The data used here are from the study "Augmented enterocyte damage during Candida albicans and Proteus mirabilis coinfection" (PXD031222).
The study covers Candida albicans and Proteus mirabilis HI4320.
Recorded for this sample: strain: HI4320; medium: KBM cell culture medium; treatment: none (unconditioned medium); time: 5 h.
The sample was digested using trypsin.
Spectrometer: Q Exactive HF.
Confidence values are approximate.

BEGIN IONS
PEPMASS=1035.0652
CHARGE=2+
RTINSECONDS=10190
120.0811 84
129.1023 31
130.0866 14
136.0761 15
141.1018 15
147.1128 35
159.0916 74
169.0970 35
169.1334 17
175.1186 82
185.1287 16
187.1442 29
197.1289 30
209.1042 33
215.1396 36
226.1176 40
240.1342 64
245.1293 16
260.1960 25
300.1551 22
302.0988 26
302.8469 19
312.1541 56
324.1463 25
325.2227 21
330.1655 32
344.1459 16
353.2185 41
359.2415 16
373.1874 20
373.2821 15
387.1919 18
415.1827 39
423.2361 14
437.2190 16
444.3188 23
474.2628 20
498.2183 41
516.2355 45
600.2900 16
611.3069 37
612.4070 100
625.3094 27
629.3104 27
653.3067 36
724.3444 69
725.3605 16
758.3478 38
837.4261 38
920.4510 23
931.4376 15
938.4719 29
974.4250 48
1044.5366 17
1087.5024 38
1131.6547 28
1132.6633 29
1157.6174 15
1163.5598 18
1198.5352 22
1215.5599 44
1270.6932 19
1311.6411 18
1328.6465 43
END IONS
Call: DTLWHALTPQFFPAALLK (confidence 99%)
Mods: none | Molecular formula: C101H149N23O24 | Matched intensity: 45% | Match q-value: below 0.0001 | From protein: 2-C-methyl-D-erythritol 4-phosphate cytidylyltransferase (ispD, B4F227) | Order not shown by the fragments: D1-L3, W4-H5, P9-F12, P13-A14
Labelled peaks: 147.1128: y(1) +K | 260.1960: y(2) +L | 373.2821: y(3) +L | 444.3188: y(4) +A | 612.4070: y(6) +PA | 1131.6547: y(10) | 330.1655: b(3) +DTL | 653.3067: b(5) +WH | 724.3444: b(6) +A | 837.4261: b(7) +L | 938.4719: b(8) +T | 129.1023: y(1)-H2O | 130.0866: y(1)-NH3 | 312.1541: b(3)-H2O | 920.4510: b(8)-H2O | 625.3094: a(5) | 240.1342: int(PAA) | 353.2185: int(PAAL) | 373.1874: int(PQF) | 423.2361: int(HALT) | 120.0811: F immonium | 159.0916: W immonium | 1132.6633: y(10) 13C
Likely also present: ITLDDALIQLSEGTYFDR, charge 2, m/z 1035.52; its peaks: 175.1186: y(1) | 215.1396: b(2) | 629.3104: b(6) | 758.3478: y(6) | 974.4250: y(8) | 1087.5024: y(9) | 1215.5599: y(10) | 1328.6465: y(11)